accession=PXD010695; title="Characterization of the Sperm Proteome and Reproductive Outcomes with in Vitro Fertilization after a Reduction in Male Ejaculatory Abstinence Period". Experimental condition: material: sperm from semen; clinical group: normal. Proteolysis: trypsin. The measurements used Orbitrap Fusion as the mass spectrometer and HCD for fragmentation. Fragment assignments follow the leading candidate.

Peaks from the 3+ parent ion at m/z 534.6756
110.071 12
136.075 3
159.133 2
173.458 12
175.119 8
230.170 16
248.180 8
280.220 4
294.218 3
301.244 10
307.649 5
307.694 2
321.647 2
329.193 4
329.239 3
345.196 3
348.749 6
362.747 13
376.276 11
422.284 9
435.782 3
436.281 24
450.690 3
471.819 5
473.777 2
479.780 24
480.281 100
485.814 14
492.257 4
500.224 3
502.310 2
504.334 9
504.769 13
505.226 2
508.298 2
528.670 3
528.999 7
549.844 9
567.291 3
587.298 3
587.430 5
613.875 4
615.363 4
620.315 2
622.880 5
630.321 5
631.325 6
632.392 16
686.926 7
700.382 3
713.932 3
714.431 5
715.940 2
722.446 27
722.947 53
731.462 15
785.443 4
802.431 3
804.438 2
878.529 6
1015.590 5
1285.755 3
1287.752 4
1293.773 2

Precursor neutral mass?
Subtract 1.00728 from the m/z and multiply the result by 3: 1601.005 Da.

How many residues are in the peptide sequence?
It has 7 residues.

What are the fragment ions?
imm(H) = 110.07, cleaved tag = 230.17, b1^2 = 294.22, b2^2 = 362.75, y1 = 376.28, b3^2 = 436.28, b4^2 = 485.81, y2 = 504.33, y6^2 = 508.30, parent-H2O^3 = 528.67, parent-NH3^3 = 529.00, b5^2 = 549.84, b1 = 587.43, b6^2 = 613.88, y3-NH3 = 615.36, y3 = 632.39, y4-NH3 = 714.43, y4 = 731.46, y5 = 878.53, y6 = 1015.59

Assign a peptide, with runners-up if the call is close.
(+229.16)-K(+229.16)HFVQQK(+229.16) [0.99]

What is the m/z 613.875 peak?
m/z 613.875 is identified as b6^2, representing the first 6 residues (KHFVQQ), charge 2+.